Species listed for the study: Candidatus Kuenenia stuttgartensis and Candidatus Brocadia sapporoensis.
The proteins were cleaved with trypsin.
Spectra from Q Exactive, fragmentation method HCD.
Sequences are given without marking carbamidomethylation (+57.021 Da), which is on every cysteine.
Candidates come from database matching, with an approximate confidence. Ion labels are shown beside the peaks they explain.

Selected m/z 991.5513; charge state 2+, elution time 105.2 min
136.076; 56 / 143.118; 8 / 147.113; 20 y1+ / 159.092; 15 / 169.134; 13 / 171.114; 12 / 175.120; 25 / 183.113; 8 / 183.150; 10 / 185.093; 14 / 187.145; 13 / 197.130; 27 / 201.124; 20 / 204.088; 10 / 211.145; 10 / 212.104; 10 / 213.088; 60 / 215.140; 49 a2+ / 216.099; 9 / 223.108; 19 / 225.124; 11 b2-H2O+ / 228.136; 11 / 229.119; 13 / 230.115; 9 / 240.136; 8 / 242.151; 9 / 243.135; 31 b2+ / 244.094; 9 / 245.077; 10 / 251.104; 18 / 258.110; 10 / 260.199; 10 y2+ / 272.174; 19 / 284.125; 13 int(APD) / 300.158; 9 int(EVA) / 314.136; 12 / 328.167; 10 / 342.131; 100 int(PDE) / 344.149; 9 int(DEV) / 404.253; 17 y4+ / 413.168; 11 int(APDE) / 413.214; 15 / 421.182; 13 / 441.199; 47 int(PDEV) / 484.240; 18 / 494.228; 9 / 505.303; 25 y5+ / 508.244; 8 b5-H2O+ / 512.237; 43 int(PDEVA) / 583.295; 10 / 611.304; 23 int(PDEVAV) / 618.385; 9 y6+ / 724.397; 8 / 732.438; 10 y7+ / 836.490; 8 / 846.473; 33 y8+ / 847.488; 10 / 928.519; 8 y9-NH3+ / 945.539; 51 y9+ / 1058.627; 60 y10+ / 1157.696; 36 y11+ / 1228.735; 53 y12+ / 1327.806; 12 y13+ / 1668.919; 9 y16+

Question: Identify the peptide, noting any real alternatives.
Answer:
  ELAPDEVAVIVNNLTGSIK, 0.99

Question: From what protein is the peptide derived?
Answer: SPFH domain / Band 7 family protein (KsCSTR_06150, Q1PZW6, Kuenenia stuttgartiensis), residues 42 to 60.

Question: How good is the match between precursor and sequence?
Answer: m/z (calc) = 991.5439; error = +7.5 ppm.